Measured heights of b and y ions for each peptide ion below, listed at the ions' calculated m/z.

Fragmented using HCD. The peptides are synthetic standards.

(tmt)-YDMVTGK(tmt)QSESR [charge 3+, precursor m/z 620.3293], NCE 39
<peaks>
175.119 <85> <y(1)>
262.151 <60> <y(2)>
391.194 <8> <y(3)>
393.234 <22> <b(1)>
478.226 <11> <y(4)>
482.275 <8> <y(6) 2+>
508.260 <100> <b(2)>
510.785 <19> <y(7) 2+>
561.309 <12> <y(8) 2+>
606.284 <10> <y(5)>
610.843 <14> <y(9) 2+>
627.352 <30> <b(7) 2+>
639.301 <55> <b(3)>
676.364 <77> <y(10) 2+>
691.381 <16> <b(8) 2+>
733.877 <30> <y(11) 2+>
734.897 <15> <b(9) 2+>
738.369 <26> <b(4)>
799.418 <32> <b(10) 2+>
839.417 <10> <b(5)>
842.934 <34> <b(11) 2+>
1020.564 <5> <y(7)>
</peaks>

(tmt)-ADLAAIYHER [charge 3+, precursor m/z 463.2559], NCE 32
<peaks>
175.119 <24> <y(1)>
221.114 <16> <y(3) 2+>
301.207 <2> <b(1)>
302.646 <22> <y(4) 2+>
304.162 <13> <y(2)>
359.188 <10> <y(5) 2+>
394.706 <6> <y(6) 2+>
416.234 <43> <b(2)>
430.225 <1> <y(7) 2+>
441.220 <48> <y(3)>
529.318 <59> <b(3)>
600.355 <82> <b(4)>
604.284 <100> <y(4)>
607.324 <1> <b(9) 2+>
671.393 <97> <b(5)>
717.368 <31> <y(5)>
784.477 <16> <b(6)>
788.405 <26> <y(6)>
859.442 <5> <y(7)>
947.540 <3> <b(7)>
</peaks>

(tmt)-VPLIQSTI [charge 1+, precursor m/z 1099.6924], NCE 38
<peaks>
132.102 <2> <y(1)>
233.150 <3> <y(2)>
320.182 <1> <y(3)>
329.239 <100> <b(1)>
426.291 <16> <b(2)>
448.240 <2> <y(4)>
539.375 <43> <b(3)>
652.460 <17> <b(4)>
771.461 <3> <y(7)>
780.518 <9> <b(5)>
867.550 <3> <b(6)>
</peaks>

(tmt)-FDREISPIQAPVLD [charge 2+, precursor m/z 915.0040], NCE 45
<peaks>
247.129 <48> <y(2)>
346.197 <6> <y(3)>
377.239 <33> <b(1)>
443.250 <14> <y(4)>
492.266 <100> <b(2)>
537.793 <58> <b(7) 2+>
594.335 <50> <b(8) 2+>
648.367 <26> <b(3)>
658.364 <89> <b(9) 2+>
693.883 <12> <b(10) 2+>
777.409 <28> <b(4)>
890.493 <15> <b(5)>
977.525 <18> <b(6)>
1074.578 <8> <b(7)>
1187.662 <26> <b(8)>
1315.721 <12> <b(9)>
</peaks>